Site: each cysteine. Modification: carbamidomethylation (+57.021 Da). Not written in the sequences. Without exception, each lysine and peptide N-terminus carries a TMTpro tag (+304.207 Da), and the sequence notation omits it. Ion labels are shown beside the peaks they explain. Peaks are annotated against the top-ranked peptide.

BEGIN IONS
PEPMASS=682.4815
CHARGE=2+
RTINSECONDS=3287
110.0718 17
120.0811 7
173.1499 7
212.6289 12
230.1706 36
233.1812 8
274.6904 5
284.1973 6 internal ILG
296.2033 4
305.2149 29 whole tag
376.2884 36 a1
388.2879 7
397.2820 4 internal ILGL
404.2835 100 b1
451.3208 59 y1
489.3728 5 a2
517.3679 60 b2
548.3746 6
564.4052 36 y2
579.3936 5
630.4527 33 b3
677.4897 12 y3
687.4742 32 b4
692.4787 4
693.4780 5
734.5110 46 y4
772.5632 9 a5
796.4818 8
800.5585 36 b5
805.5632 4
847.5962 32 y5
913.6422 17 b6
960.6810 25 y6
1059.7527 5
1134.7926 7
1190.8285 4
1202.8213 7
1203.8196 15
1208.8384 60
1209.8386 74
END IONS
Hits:
* VILGLLK (95%)
PTMs: only the fixed ones
Formula: C53[13C]14H120N10[15N]4O14
Precursor error: +1.8 ppm
Bond coverage: 6 of 6
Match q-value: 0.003
Neutral mass: 1362.948 Da
Specificity: one end was not made by the enzyme
Stretches of unproven order: none

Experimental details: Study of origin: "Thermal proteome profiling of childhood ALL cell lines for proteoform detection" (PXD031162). Organism(s): Homo sapiens. Experimental condition: material: cells; health: childhood B cell precursor acute lymphoblastic leukemia; extract: soluble protein after heat treatment; fraction: 56. Peptides were produced with trypsin as the protease. Recorded with HCD fragmentation (instrument: Q Exactive HF).